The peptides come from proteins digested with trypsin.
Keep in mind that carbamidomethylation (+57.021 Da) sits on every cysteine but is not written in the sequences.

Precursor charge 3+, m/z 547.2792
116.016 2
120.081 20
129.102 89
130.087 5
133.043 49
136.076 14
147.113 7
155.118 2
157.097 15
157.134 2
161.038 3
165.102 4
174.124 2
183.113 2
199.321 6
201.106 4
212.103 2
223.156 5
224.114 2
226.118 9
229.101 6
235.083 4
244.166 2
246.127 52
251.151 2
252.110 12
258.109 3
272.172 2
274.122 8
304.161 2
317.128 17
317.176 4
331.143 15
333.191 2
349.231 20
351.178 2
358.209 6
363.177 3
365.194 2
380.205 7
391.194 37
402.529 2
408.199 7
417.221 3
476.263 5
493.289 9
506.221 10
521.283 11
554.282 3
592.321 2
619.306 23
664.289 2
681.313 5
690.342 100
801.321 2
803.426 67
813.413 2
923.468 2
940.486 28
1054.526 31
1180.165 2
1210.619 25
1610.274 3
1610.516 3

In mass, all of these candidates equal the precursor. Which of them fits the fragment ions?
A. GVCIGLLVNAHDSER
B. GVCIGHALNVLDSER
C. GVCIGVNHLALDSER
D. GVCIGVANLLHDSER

Option C: GVCIGVNHLALDSER. b and y ion matches: 6 for A, 7 for B, 11 for C and 7 for D.

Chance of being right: 0.99
Peak identities: 690.342 is y6+ | 129.102 is a2+ | 803.426 is y7+ | 246.127 is CI-CO internal | 133.043 is immonium C(cam) | 391.194 is y3+ | 1054.526 is y9+ | 940.486 is y8+ | 1210.619 is y11+ | 619.306 is y5+ | 317.128 is b3+ | 157.097 is b2+ | 331.143 is CIG internal | 252.110 is NH internal | 506.221 is y4+ | 274.122 is CI internal | 408.199 is GVNH internal | 223.156 is HL-CO internal | 251.151 is HL internal | 224.114 is NH-CO internal | 304.161 is y2+ | 351.178 is VNH internal | 923.468 is y8-NH3+ | 365.194 is NHL internal